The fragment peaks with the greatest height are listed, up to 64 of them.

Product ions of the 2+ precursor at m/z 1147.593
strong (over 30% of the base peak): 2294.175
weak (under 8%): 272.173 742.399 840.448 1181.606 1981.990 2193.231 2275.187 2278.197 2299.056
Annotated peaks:
* 272.17 = y2
* 742.40 = y6
* 1981.99 = y20
* 840.45 = b9
* 1181.61 = b13
* 2294.18 = prec
Candidates, best first:
1) AGIAPLTTDGVNASAGGVQINDPR, 60%
2) another sequence or form, 40%

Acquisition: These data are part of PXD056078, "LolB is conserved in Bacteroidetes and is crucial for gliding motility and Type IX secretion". Species sampled: Flavobacterium johnsoniae. Digestion enzyme: trypsin. Measured on timsTOF Pro.